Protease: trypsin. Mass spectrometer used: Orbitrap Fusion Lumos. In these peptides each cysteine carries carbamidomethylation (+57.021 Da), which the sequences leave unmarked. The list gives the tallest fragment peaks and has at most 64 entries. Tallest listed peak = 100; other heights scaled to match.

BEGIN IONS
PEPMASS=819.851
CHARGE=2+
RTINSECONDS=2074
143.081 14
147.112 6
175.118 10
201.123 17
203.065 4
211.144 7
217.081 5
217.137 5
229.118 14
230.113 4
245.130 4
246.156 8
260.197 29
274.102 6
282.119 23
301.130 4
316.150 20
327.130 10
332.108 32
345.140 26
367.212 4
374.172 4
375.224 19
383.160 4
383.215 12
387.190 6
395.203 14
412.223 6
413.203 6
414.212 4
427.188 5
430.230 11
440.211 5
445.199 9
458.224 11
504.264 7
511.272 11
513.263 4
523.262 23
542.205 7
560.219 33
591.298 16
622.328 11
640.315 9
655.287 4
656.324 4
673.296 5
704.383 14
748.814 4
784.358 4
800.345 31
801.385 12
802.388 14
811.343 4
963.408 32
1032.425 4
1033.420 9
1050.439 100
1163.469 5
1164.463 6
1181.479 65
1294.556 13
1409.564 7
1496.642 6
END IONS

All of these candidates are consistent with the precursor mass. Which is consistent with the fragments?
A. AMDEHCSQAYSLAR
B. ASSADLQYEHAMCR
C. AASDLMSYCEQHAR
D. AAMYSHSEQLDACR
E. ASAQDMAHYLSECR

Answer C: AASDLMSYCEQHAR.

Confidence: 99%
Peak assignments:
| m/z | ion |
|---|---|
| 175.12 | y1 |
| 246.16 | y2 |
| 383.22 | y3 |
| 511.27 | y4 |
| 640.32 | y5 |
| 800.35 | y6 |
| 963.41 | y7 |
| 1050.44 | y8 |
| 1181.48 | y9 |
| 1294.56 | y10 |
| 748.81 | y12++ |
| 143.08 | b2 |
| 230.11 | b3 |
| 345.14 | b4 |
| 458.22 | b5 |
| 1032.43 | y8-H2O |
| 1033.42 | y8-NH3 |
| 1163.47 | y9-H2O |
| 1164.46 | y9-NH3 |
| 327.13 | b4-H2O |
| 440.21 | b5-H2O |
| 430.23 | a5 |
| 811.34 | prec-NH3++ |
| 201.12 | DL-CO internal |
| 203.07 | SD internal |
| 217.14 | LM-CO internal |
| 229.12 | DL internal |
| 245.13 | LM internal |
| 274.10 | ASD internal |
| 316.15 | SDL internal |
| 387.19 | ASDL internal |